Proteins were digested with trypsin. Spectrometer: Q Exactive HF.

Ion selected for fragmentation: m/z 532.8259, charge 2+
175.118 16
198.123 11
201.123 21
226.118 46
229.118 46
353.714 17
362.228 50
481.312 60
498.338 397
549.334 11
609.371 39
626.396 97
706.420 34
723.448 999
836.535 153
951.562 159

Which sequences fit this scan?
LDLPQPLLR
Estimated confidence: 99%
Lower-ranked matches: none found

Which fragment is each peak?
{"175.118": "y(1)", "198.123": "internal PQ-28", "201.123": "a(2)", "226.118": "internal PQ", "229.118": "b(2)", "353.714": "y(6)-17^2", "362.228": "y(6)^2", "481.312": "y(4)-17", "498.338": "y(4)", "549.334": "internal PQPLL", "609.371": "y(5)-17", "626.396": "y(5)", "706.420": "y(6)-17", "723.448": "y(6)", "836.535": "y(7)", "951.562": "y(8)"}

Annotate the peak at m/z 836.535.
Peak m/z 836.535 -> y(7): the last 7 residues (LPQPLLR), charge 1+.

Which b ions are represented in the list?
b2.

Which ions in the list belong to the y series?
y1, y4, y5, y6, y7 and y8.

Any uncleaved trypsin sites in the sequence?
Zero missed sites.